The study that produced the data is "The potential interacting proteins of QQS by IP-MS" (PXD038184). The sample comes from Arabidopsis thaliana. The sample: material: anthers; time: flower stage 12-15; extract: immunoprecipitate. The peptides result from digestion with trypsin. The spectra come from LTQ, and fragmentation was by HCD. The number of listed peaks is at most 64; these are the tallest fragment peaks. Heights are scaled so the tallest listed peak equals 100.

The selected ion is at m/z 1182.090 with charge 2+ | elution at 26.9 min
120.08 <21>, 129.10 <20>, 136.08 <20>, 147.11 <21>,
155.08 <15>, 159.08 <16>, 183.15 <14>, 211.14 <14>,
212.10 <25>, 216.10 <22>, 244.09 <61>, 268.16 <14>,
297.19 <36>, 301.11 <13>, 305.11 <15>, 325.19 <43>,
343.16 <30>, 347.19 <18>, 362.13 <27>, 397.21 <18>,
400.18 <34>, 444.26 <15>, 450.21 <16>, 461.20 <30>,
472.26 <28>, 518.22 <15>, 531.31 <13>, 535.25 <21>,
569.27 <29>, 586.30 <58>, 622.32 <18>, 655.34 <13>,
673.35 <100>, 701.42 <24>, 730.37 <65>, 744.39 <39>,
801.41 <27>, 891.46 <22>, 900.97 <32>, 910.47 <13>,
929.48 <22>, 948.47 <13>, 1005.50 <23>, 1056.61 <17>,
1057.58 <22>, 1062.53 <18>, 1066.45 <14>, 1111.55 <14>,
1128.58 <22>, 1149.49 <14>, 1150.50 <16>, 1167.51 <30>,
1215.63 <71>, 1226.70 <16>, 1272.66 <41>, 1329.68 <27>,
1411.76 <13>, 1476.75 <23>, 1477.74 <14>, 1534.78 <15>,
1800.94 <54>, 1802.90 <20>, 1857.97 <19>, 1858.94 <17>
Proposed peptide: [+57.0215]-GEVGYPGGIFNPLNFAPTQEAK
Confidence: 0.45
Competing matches: GE[+57.0215]VGYPGGIFNPLNFAPTQEAK (0.30)
Neutral mass: 2362.165 Da
Peaks accounted for (first sequence):
ion	m/z
y6+	673.35
y11+	1215.63
y13-NH3++	730.37
b2+	244.09
internal PGGIFN	586.30
y17+	1800.94
internal NPL	325.19
y7+	744.39
b4+	400.18
y17++	900.97
b3+	343.16
internal IFNP	472.26
y12+	1329.68
internal NP	212.10
y13+	1476.75
y9+	1005.50
y8+	891.46
a2+	216.10
y1+	147.11
immonium F	120.08
immonium Y	136.08
y1-H2O+	129.10
y3+	347.19
internal PG	155.08
internal PL-CO	183.15
internal PL	211.14
y6-H2O+	655.34